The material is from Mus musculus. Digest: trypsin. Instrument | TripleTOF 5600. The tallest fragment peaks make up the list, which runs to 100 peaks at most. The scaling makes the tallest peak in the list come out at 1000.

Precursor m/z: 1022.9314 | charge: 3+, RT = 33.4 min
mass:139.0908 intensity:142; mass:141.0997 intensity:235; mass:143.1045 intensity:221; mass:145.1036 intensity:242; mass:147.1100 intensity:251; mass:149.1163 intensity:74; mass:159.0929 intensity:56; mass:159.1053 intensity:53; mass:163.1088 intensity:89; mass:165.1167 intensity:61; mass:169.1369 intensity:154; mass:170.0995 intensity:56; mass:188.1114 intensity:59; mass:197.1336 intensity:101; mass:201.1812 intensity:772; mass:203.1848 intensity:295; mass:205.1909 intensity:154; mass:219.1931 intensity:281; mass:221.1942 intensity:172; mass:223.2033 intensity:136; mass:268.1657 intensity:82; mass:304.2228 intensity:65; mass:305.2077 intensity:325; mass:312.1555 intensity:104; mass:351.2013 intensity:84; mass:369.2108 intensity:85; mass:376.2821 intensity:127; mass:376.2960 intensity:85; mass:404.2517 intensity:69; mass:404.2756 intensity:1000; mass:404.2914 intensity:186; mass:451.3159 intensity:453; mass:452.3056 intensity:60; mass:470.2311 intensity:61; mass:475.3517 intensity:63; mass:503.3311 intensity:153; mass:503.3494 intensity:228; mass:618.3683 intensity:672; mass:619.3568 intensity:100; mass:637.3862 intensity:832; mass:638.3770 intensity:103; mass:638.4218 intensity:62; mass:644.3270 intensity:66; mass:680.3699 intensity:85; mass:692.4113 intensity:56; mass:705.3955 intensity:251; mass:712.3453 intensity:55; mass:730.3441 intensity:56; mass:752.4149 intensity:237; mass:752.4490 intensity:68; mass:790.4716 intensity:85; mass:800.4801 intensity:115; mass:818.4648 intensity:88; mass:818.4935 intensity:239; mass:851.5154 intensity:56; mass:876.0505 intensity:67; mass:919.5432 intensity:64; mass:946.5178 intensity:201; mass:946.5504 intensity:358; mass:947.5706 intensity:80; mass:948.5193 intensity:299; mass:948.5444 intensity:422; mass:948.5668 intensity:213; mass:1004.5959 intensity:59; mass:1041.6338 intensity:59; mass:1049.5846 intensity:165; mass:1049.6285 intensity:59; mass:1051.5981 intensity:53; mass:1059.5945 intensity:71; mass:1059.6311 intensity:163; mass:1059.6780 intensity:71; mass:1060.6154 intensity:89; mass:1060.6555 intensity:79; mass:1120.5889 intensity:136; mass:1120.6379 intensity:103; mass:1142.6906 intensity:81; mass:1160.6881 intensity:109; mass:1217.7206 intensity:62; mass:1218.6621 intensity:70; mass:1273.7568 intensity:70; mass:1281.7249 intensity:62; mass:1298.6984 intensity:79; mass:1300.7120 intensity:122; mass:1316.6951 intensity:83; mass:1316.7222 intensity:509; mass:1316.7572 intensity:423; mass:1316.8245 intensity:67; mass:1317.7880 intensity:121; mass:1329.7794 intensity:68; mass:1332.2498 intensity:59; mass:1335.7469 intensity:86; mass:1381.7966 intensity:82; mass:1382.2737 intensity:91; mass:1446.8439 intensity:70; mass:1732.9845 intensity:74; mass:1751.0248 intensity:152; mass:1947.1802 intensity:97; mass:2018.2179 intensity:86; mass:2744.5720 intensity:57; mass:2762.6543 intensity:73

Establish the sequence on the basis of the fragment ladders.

Precursor: m/z 1022.9314; charge: 3+; neutral mass: 3065.772 Da.

y ions, from the C-terminus, starting at water plus a proton (19.018):
y1 451.3159: +432.2981 = K(+304.21)
y2 637.3862: +186.0703 = W
y3 752.4149: +115.0287 = D
y5 948.5444: +196.1295 = maybe P + V; order not shown
y6 1049.5846: +101.0402 = T
y7 1120.6379: +71.0533 = A
y9 1316.7572: +196.1193 = maybe P + V; order not shown
Taking the last y ion from MH+ leaves 1750.02 = an open gap

b series, read from the N-terminus, beginning at a proton (1.007):
b1 404.2756: +403.2683 = V with the terminal +304.21
b2 503.3494: +99.0738 = V
b3 618.3683: +115.0189 = D
b4 705.3955: +87.0272 = S
b5 818.4935: +113.0980 = L/I
b6 946.5504: +128.0569 = Q
b7 1059.6311: +113.0807 = L/I
b8 1160.6881: +101.0570 = T
b9 1217.7206: +57.0325 = G
b 1947.1802: +729.4596 = an open gap
b 2018.2179: +71.0377 = A

Joining the ladders at b 1217.7206 and y 1316.7572: 533.31 = an open gap

From these steps alone: [iTRAQ8plex]-VVDSLQLTG[533.31][196.1193]AT[196.1295]DWK[iTRAQ8plex]. Leu and Ile weigh the same, so both are written L.

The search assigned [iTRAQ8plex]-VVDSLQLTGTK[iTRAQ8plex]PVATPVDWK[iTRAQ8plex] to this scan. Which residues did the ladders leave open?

533.31 Da is TK[iTRAQ8plex], whose residues add up to 533.348.
196.1193 Da is PV, whose residues add up to 196.121.
196.1295 Da is PV, whose residues add up to 196.121.
Calculated mass 3065.789 Da; observed 3065.772 Da.

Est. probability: 99%
Marked peaks:
159.0929 → imm(W)
268.1657 → internal-PVA
312.1555 → internal-PVD
369.2108 → internal-PVAT
376.2821 → a1
404.2756 → b1
451.3159 → y1
475.3517 → a2
503.3494 → b2
618.3683 → b3
637.3862 → y2
705.3955 → b4
752.4149 → y3
800.4801 → b5-H2O
818.4935 → b5
946.5504 → b6
948.5444 → y5
1004.5959 → y13(2+)
1041.6338 → b7-H2O
1049.5846 → y6
1059.6311 → b7
1120.6379 → y7
1142.6906 → b8-H2O
1160.6881 → b8
1217.7206 → b9
1316.7572 → y9
1332.2498 → y19(2+)
1751.0248 → b11
1947.1802 → b13
2018.2179 → b14